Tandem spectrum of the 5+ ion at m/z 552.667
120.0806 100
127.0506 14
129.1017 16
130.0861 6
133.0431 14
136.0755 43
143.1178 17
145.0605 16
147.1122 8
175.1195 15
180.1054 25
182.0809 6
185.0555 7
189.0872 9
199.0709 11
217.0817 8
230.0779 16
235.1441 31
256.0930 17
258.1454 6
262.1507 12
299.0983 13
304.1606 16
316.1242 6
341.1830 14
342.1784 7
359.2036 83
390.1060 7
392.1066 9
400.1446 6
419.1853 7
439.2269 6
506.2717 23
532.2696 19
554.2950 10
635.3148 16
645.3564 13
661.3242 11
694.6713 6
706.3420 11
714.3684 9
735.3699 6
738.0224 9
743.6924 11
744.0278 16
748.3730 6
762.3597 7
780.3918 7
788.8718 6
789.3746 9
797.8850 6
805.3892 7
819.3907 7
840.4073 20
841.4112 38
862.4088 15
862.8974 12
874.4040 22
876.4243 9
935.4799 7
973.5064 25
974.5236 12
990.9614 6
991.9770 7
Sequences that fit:
#1 GSESGIFTNTKESSSHHPGIAEFPSR | 0.90
Molecular formula: C118H179N35O42; Calculated monoisotopic mass: 2758.2947 Da; Share of listed intensity explained: 47%; Bond coverage: 10 of 25; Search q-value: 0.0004; Protein match: Fibrinogen alpha chain (FGA, P02671); Position in protein: 548-573; Species: Homo sapiens; Neutral mass: 2758.299 Da; Residues whose order the peaks leave open: G1-S2, E3-I6, T8-K11, E12-H17, P18-A21
What each peak is: 175.1195 y1, 262.1507 y2, 359.2036 y3, 180.1054 y3 2+, 506.2717 y4, 635.3148 y5, 973.5064 y9, 819.3907 y15 2+, 694.6713 y19 3+, 743.6924 y20 3+, 145.0605 b2, 862.4088 b25 3+, 342.1784 y3-NH3, 127.0506 b2-H2O, 256.0930 b3-H2O, 400.1446 b5-H2O, 189.0872 internal SE-CO, 199.0709 internal SE-H2O, 217.0817 internal SE, 258.1454 internal KE, 120.0806 immonium F, 744.0278 y20 3+ isotope

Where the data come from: The origin of the sample is Homo sapiens. The protease here was trypsin. Instrument: LTQ Orbitrap Elite (fragmentation by HCD).